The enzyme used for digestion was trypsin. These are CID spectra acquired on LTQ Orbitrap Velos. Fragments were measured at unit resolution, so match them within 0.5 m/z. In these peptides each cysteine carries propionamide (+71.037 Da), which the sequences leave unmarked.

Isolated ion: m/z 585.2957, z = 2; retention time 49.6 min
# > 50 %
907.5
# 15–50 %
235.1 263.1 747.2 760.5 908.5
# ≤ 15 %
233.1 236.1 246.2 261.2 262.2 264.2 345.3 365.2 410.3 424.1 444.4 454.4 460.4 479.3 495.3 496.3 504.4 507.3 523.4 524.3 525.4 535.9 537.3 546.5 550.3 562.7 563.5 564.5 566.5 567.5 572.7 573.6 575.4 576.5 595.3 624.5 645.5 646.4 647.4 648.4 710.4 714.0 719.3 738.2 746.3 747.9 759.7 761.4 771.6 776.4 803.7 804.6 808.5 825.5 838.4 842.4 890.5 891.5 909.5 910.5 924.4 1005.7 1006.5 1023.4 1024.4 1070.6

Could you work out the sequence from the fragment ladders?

At charge 2+, a precursor m/z of 585.2957 gives a neutral mass of 1168.577 Da.

The y series goes from the C-terminus, and its starting value is water plus a proton (19.018):
y ion 460.4: +441.4 = a gap (residues unknown)
y ion 575.4: +115.0 = D
y ion 646.4: +71.0 = A
y ion 760.5: +114.1 = N
y ion 907.5: +147.0 = F
y ion 1070.6: +163.1 = Y
Step from the final y ion to the whole peptide (MH+): 99.0 = V

b ions read from the N-terminal end; the starting point is a proton (1.007):
b2 263.1: +262.1 = tentatively D + F, or D + M(+15.99), or M + M, or V + Y, order unknown
b3 410.3: +147.2 = F
b4 524.3: +114.0 = N
b ion 1023.4: +499.1 = a gap (residues unknown)
Remaining mass between the last b ion and MH+ - H2O: 128.2 = K/Q

Given the precursor mass, the b ion at 1023.4 and the y ion at 460.4 break bonds that are 313.2 apart: a gap (residues unknown)

Reading, N- to C-terminus: VYFNAD[313.2 Da](K/Q) (unresolved stretches are given as masses).

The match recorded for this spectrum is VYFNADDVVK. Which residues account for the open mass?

- DVV: calculated 313.164, observed 313.2
Its calculated mass is 1168.576 Da, and the precursor gives 1168.577.

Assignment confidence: very strong, 99%
What each peak is: a2 235.1 | b2 263.1 | b3 410.3 | y8²⁺ 454.4 | y4 460.4 | b4 524.3 | y9²⁺ 535.9 | y5 575.4 | y6 646.4 | y6 M+1 647.4 | y7 760.5 | y7 M+1 761.4 | y8-NH3 890.5 | y8-NH3 M+1 891.5 | y8 907.5 | y8 M+1 908.5 | b9-NH3 1006.5 | b9 1023.4 | b9 M+1 1024.4 | y9 1070.6